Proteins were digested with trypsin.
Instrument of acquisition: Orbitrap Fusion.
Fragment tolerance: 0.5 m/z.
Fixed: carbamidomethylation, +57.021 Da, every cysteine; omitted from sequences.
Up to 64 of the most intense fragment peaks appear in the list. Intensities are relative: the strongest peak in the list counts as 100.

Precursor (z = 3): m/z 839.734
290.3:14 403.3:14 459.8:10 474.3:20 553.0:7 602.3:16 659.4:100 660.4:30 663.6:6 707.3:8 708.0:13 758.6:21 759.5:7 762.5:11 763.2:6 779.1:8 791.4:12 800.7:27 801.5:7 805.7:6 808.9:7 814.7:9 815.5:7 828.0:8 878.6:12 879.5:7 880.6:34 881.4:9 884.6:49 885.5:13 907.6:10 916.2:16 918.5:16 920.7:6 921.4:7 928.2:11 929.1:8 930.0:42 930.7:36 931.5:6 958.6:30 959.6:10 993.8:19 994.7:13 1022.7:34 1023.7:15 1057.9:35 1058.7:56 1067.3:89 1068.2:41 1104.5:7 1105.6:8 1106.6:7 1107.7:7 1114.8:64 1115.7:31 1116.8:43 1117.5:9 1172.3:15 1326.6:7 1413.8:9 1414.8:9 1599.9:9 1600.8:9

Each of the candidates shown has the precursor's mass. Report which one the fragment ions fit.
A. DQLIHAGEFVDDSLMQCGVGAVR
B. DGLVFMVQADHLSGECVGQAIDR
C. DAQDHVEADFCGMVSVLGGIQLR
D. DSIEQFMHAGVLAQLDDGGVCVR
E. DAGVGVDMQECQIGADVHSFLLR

B, peptide DGLVFMVQADHLSGECVGQAIDR. For the b and y ions, the match counts are 3 for A, 31 for B, 4 for C, 4 for D and 6 for E.

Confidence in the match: 0.99
Assignments: y2 290.3, y3 403.3, y8²⁺ 459.8, y4 474.3, y10²⁺ 553.0, y5 602.3, y6 659.4, y6+i 660.4, b13²⁺ 707.3, y7 758.6, y7+i 759.5, b7 762.5, y14²⁺ 779.1, b15-H2O²⁺ 791.4, b15²⁺ 800.7, y15²⁺ 814.7, y16²⁺ 878.6, b16²⁺ 880.6, y8 918.5, y17²⁺ 928.2, b17²⁺ 930.0, b18²⁺ 958.6, y18²⁺ 993.8, b19²⁺ 1022.7, b20²⁺ 1057.9, y19²⁺ 1067.3, y10 1104.5, b21-H2O²⁺ 1105.6, y20-H2O²⁺ 1107.7, b21²⁺ 1114.8, y20²⁺ 1116.8, b22²⁺ 1172.3, b12 1326.6, b13 1413.8, b13+i 1414.8, b15 1599.9, b15+i 1600.8